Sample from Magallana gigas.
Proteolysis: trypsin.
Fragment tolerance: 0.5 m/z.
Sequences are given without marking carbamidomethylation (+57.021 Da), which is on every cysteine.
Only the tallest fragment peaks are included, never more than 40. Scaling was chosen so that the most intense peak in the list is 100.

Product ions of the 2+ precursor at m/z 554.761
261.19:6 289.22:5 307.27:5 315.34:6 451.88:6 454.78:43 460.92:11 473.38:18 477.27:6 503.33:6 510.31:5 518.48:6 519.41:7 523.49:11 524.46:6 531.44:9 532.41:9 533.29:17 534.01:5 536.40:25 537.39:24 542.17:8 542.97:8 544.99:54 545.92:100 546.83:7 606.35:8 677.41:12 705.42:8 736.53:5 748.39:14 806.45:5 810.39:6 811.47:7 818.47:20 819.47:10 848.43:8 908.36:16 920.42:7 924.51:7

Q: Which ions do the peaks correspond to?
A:
y2 +CK	307.27
y4 +AV	477.27
y5 +E	606.35
y6 +A	677.41
y7 +A	748.39
y8 +C	908.36
y8(2+)	454.78
b5	503.33
y2-H2O	289.22
precursor-H2O(2+)	545.92

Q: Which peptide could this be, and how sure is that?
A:
* SLCAAEAVCK: 99%

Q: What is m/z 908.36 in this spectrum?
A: m/z 908.36 is assigned as y8, that is, the last 8 residues (CAAEAVCK), charge 1+.

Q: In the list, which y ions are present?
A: y2, y4, y5, y6, y7 and y8.

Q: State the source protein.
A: F-box domain-containing protein (A0A8W8ISK5), residues 116 to 125; it is shared, with other genes numbering 4.

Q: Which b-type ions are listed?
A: b5.